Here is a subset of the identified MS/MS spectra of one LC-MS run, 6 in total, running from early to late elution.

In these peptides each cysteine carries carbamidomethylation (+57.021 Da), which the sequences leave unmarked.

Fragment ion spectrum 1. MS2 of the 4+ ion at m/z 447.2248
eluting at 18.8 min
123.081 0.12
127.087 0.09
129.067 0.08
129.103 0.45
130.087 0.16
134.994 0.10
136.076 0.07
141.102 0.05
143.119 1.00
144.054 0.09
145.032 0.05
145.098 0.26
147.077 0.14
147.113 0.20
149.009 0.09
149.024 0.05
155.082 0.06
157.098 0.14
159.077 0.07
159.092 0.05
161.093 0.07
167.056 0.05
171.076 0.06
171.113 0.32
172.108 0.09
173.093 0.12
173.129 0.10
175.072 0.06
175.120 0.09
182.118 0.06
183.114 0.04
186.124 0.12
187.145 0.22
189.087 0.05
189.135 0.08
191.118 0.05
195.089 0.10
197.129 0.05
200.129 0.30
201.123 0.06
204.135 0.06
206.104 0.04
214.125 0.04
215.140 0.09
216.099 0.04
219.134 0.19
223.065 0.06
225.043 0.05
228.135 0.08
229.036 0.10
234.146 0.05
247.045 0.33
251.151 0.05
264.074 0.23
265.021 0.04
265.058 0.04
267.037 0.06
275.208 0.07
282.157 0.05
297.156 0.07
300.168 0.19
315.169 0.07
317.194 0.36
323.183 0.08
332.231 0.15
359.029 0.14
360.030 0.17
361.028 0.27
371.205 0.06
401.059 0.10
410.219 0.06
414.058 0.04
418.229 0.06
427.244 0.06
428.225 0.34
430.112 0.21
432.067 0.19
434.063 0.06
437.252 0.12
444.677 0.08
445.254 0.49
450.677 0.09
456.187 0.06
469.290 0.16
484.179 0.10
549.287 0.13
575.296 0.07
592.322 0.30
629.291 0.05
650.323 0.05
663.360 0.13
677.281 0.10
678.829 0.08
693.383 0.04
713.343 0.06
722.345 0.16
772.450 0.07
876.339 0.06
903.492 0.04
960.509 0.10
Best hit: AVATSGSDHGMGFVHGKK (prob. 0.99)
Elemental formula: C76H120N24O24S
Bond coverage: 12 of 17
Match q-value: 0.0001
Observed mass: 1784.870 Da
Peak identities:
y1-H2O	129.103
y1-NH3	130.087
a2	143.119
y1	147.113
b2	171.113
y2	275.208
int HGK	323.183
y3	332.231
y4	469.290
y10²⁺	549.287
y12²⁺	650.323
y13²⁺	678.829
y14-H2O²⁺	713.343
y14²⁺	722.345
y7	772.450
y8	903.492
y9	960.509

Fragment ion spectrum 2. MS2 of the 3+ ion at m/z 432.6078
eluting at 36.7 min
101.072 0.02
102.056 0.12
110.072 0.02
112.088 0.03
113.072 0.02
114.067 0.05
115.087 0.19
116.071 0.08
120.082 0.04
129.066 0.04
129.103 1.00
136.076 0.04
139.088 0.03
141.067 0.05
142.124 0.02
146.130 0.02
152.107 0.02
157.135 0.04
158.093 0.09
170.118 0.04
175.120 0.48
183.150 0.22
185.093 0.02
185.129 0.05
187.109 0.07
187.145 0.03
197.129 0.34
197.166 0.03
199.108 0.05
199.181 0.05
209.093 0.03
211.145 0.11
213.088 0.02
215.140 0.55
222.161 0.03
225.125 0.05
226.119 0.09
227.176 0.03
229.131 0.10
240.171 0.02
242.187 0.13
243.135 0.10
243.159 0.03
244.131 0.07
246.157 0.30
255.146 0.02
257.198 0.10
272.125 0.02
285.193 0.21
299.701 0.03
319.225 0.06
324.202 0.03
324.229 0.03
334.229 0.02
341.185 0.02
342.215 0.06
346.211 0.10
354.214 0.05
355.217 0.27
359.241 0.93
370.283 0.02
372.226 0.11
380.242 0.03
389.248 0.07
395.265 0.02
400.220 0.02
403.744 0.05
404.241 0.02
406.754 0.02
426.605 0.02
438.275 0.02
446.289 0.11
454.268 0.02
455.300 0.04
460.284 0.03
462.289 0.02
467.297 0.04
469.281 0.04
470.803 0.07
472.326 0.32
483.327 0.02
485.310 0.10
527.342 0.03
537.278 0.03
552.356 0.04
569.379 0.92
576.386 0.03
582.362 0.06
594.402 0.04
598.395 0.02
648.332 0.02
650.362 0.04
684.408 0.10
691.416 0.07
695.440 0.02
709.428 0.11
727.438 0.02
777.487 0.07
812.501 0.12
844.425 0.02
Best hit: ELLKKDPLLAR (prob. 0.99)
Elemental formula: C59H106N16O16
Bond coverage: 9 of 10
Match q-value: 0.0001
Organism: Kuenenia stuttgartiensis
Observed mass: 1294.802 Da
Peak identities:
a1	102.056
imm R-NH3	112.088
int LA-CO	157.135
y1-NH3	158.093
y1	175.120
int PL-CO	183.150
int DP-CO	185.093
int LA	185.129
int LL-CO	199.181
int PL	211.145
int DP	213.088
a2	215.140
b2-H2O	225.125
int LL	227.176
y2-NH3	229.131
int LK	242.187
b2	243.135
int KD	244.131
y2	246.157
int KK	257.198
y5²⁺	285.193
int PLL	324.229
int KDP	341.185
y3-NH3	342.215
b6-H2O²⁺	355.217
y3	359.241
int LKK	370.283
int KKD	372.226
int PLLA	395.265
b7-H2O²⁺	403.744
y7²⁺	406.754
prec-H2O³⁺	426.605
int KDPL	454.268
y4-NH3	455.300
b8-H2O²⁺	460.284
y8-NH3²⁺	462.289
int KKDP	469.281
y8²⁺	470.803
y4	472.326
int LKKD	485.310
y9²⁺	527.342
y5-NH3	552.356
y5	569.379
b5-H2O	594.402
y6	684.408
b6-H2O	709.428
b6	727.438
y7	812.501

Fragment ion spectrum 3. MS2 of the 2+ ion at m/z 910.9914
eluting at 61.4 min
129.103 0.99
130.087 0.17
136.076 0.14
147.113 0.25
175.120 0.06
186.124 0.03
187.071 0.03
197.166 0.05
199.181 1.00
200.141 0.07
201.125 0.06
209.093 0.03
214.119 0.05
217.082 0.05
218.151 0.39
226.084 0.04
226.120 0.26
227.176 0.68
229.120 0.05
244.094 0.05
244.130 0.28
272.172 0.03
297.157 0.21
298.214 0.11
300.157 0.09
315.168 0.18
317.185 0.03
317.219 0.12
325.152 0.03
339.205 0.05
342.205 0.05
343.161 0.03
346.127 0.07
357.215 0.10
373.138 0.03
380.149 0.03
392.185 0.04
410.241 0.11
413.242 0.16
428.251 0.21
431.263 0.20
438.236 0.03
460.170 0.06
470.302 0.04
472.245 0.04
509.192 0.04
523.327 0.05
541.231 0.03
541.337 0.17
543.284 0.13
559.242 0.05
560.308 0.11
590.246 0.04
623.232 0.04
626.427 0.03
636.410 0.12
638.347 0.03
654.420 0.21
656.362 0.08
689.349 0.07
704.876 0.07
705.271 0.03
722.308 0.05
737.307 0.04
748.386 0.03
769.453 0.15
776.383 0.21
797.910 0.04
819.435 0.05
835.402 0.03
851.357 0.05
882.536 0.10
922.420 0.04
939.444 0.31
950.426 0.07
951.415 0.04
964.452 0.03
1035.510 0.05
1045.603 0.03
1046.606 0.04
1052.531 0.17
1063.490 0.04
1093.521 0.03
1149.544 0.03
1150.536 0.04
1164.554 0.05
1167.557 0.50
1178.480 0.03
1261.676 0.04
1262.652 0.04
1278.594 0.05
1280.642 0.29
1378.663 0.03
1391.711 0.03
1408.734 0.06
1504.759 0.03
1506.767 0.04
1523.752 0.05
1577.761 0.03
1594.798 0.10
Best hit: IIADKIDIYSEENVAK (prob. 0.99)
Elemental formula: C81H133N19O28
Bond coverage: 14 of 15
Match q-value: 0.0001
Observed mass: 1819.968 Da
Peak identities:
y1-H2O	129.103
y1-NH3	130.087
imm Y	136.076
y1	147.113
int NV-CO	186.124
int AD	187.071
a2	199.181
y2-H2O	200.141
y2-NH3	201.125
int NV	214.119
int SE	217.082
y2	218.151
int EN-H2O	226.084
b2	227.176
int ID	229.120
int EN	244.094
int DK	244.130
b3	298.214
int IAD	300.157
int ADK	315.168
y3	317.219
int ENV-H2O	325.152
int IDI	342.205
int ENV	343.161
int SEE	346.127
int DKI	357.215
int EEN	373.138
int YSE	380.149
int DIY	392.185
b4	413.242
int IADK	428.251
y4	431.263
int SEEN	460.170
int KIDI	470.302
int DKID	472.245
int YSEE	509.192
b5-H2O	523.327
b5	541.337
y5-NH3	543.284
y5	560.308
a6	626.427
b6-H2O	636.410
b6	654.420
y6	689.349
y12²⁺	704.876
b7	769.453
y7	776.383
y14²⁺	797.910
b8	882.536
y8-NH3	922.420
y8	939.444
y9-NH3	1035.510
b9	1045.603
y9	1052.531
y10-H2O	1149.544
y10-NH3	1150.536
y10	1167.557
b11	1261.676
y11	1280.642
y12-NH3	1391.711
y12	1408.734
b13	1504.759
y13	1523.752
y14-NH3	1577.761
y14	1594.798

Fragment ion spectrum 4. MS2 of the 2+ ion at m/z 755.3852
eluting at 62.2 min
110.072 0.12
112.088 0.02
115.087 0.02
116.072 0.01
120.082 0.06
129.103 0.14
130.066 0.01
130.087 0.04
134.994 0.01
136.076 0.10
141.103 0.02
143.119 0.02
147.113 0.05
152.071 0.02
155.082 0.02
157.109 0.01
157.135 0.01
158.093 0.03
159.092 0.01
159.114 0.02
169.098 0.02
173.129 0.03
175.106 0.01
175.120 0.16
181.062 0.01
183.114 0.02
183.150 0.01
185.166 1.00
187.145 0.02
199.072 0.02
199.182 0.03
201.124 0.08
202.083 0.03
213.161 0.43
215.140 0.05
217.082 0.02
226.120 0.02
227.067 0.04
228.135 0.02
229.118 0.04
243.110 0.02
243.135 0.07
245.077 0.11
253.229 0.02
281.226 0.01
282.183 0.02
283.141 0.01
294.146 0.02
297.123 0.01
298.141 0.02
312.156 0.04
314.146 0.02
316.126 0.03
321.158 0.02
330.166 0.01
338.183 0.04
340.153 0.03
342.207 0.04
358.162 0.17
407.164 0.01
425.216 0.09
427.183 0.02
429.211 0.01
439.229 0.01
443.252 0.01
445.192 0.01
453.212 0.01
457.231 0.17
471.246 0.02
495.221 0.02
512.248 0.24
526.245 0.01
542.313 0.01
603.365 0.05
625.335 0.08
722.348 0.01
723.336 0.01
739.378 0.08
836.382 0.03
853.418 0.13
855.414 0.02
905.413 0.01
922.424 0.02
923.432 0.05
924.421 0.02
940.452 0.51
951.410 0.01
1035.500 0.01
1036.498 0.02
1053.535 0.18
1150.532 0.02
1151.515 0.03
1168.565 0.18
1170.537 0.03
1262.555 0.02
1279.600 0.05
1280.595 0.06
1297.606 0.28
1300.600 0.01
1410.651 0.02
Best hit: VIEDISNNISSYR (prob. 0.99)
Elemental formula: C64H104N18O24
Bond coverage: 11 of 12
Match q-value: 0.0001
Observed mass: 1508.756 Da
Peak identities:
imm R-NH3	112.088
imm Y	136.076
y1-H2O	157.109
y1-NH3	158.093
int IS-CO	173.129
y1	175.120
int IS-H2O	183.114
a2	185.166
int IS	201.124
int SN	202.083
b2	213.161
int IE-CO	215.140
int ED-CO	217.082
int ED-H2O	227.067
int NI	228.135
int DI	229.118
int IE	243.135
int ED	245.077
int SNN	316.126
y2-NH3	321.158
y2	338.183
int IED-H2O	340.153
b3	342.207
int IED	358.162
y3	425.216
int ISNN	429.211
int EDIS	445.192
b4	457.231
int IEDI	471.246
y4-NH3	495.221
y4	512.248
y5	625.335
y6-NH3	722.348
y6	739.378
y7	853.418
y8-NH3	923.432
y8	940.452
y9	1053.535
y10	1168.565
y11-H2O	1279.600
y11-H2O+i	1280.595
y11	1297.606

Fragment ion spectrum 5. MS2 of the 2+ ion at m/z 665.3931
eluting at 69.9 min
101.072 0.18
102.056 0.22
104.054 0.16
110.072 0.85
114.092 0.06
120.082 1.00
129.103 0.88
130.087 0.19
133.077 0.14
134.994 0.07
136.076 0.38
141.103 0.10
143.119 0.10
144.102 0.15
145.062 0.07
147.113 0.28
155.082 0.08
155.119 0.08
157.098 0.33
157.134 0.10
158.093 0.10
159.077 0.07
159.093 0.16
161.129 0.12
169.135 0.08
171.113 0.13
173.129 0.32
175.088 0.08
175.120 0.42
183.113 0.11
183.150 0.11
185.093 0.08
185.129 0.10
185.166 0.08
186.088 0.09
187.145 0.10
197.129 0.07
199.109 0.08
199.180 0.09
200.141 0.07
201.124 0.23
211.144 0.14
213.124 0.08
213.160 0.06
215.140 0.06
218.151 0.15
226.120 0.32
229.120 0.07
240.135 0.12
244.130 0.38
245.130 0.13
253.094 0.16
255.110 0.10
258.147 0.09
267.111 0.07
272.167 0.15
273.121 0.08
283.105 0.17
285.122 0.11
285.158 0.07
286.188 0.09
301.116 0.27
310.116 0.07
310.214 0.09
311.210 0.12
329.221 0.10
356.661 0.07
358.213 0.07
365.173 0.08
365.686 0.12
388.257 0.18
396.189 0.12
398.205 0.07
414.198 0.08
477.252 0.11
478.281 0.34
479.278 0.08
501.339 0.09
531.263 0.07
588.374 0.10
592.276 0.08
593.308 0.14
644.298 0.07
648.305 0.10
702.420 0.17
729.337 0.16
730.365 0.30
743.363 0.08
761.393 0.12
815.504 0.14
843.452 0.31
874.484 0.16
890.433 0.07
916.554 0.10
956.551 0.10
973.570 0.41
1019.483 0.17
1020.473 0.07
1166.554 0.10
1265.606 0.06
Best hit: VGSLGTLNSLGLAK (prob. 0.99)
Elemental formula: C58H104N16O19
Bond coverage: 11 of 13
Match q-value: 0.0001
Organism: Kuenenia stuttgartiensis
Observed mass: 1328.772 Da
Peak identities:
a2	129.103
y1-NH3	130.087
y1	147.113
b2	157.098
y2-H2O	200.141
y2-NH3	201.124
y2	218.151
b3-H2O	226.120
int GSL-H2O	240.135
b3	244.130
int GSL	258.147
y4	388.257
y10-H2O²⁺	478.281
y5	501.339
y6	588.374
y7	702.420
y8	815.504
y9	916.554
y10-NH3	956.551
y10	973.570

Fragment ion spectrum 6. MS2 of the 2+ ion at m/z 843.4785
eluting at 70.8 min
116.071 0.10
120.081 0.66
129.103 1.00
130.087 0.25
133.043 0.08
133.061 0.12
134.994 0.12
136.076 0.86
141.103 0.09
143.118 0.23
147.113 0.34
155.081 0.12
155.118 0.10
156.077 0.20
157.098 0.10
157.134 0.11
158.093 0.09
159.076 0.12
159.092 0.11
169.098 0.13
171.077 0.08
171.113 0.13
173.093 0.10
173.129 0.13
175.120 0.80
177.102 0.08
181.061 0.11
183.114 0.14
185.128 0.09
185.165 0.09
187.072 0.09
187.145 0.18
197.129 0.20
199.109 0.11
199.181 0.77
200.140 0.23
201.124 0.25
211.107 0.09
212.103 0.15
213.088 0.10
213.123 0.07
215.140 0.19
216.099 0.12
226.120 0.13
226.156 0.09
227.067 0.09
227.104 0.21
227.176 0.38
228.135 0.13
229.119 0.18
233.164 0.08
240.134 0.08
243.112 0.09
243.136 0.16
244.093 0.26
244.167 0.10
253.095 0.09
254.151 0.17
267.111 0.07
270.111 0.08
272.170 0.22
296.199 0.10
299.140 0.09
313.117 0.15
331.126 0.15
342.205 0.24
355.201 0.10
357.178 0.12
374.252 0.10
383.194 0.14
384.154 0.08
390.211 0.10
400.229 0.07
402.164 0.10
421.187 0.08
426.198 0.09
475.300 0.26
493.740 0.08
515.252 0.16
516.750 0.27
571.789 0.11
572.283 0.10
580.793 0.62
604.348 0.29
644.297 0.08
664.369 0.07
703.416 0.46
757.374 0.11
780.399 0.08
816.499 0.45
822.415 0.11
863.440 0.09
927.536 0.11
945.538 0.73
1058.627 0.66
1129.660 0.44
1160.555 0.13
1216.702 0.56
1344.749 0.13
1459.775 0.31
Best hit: ILDQSALEIVETAKR (prob. 0.99)
Elemental formula: C73H128N20O25
Bond coverage: 12 of 14
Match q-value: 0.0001
Organism: Kuenenia stuttgartiensis
Observed mass: 1684.942 Da
Peak identities:
y1-NH3	158.093
y1	175.120
a2	199.181
b2	227.176
int DQS-H2O	313.117
int DQS	331.126
b3	342.205
int LDQ	357.178
y3	374.252
int DQSA	402.164
y4	475.300
y5	604.348
y12-NH3²⁺	664.369
y6	703.416
y7	816.499
y8-H2O	927.536
y8	945.538
y9	1058.627
y10	1129.660
y11	1216.702
y12	1344.749
y13	1459.775

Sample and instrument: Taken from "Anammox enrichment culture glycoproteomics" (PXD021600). Organisms in this study: Candidatus Kuenenia stuttgartensis and Candidatus Brocadia sapporoensis. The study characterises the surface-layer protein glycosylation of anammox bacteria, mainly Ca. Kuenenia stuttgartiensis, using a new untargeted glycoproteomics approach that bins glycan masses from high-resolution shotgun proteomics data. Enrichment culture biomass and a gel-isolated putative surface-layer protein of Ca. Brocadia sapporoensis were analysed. Recorded for this sample: material: enrichment culture biomass. The protein sample was treated with trypsin for digestion. Fragmentation by HCD; spectra measured on Q Exactive.